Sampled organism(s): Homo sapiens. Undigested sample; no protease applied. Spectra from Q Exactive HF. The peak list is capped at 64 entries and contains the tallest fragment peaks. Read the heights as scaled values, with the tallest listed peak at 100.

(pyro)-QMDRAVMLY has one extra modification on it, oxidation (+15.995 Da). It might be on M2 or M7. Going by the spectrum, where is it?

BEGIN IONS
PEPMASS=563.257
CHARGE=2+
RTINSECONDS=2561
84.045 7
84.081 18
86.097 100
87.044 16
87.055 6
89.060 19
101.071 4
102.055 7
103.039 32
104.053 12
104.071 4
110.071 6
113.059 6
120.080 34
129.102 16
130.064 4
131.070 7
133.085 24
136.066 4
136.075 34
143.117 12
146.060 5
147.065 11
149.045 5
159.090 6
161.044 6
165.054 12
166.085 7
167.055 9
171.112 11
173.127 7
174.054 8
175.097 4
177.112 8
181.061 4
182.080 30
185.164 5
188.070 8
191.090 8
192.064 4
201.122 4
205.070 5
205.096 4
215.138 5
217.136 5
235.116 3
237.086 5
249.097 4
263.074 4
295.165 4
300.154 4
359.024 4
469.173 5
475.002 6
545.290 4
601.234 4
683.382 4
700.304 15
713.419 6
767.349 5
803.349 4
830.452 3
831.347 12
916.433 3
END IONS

The fragment evidence, b5 at 601.234 and b6 at 700.304, agrees with M2 but not with M7. The modification is placed on M2, which gives (pyro)-QM(ox)DRAVMLY.

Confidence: firm, 98%
Peak labels:
* 84.045 = a1
* 86.097 = imm L/I
* 101.071 = imm Q
* 104.053 = imm M
* 136.075 = imm Y
* 182.080 = y1
* 295.165 = y2
* 601.234 = b5
* 700.304 = b6
* 767.349 = b7-CH4SO
* 803.349 = a7
* 831.347 = b7